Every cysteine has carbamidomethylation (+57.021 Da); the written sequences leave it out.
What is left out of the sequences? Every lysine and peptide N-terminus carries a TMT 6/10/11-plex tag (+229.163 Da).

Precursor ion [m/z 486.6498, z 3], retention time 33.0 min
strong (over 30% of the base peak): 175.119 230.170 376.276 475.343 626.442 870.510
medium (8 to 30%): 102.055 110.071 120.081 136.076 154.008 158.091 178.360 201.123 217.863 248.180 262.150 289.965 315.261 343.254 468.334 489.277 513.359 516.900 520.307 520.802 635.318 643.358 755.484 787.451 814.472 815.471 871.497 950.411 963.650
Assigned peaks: 376.276 (y1 +K); 475.343 (y2 +V); 343.254 (b1 +I); 513.359 (b3 +IG); 626.442 (b4 +L); 755.484 (b5 +E); 870.510 (b6 +D); 815.471 (y5-NH3); 315.261 (a1); 102.055 (imm(E)); 230.170 (tag ion)
Putative peptide: IIGLEDLVK [0.99]
PTMs: only the fixed ones; Formula: C62[13C]8H122N12[15N]2O18; Explained intensity: 51%; Bonds covered: 7 of 8; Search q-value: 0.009; Taxon: Gallus gallus; Neutral mass: 1456.928 Da; Order not shown by the fragments: I2-G3

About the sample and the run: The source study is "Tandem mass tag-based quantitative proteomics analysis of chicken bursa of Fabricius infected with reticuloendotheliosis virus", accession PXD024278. The sample comes from Gallus gallus. The sample: strain: specific-pathogen-free chicken; material: bursa of Fabricius; fraction: 5. Digest: trypsin. Instrument and fragmentation method: Q Exactive Plus, HCD.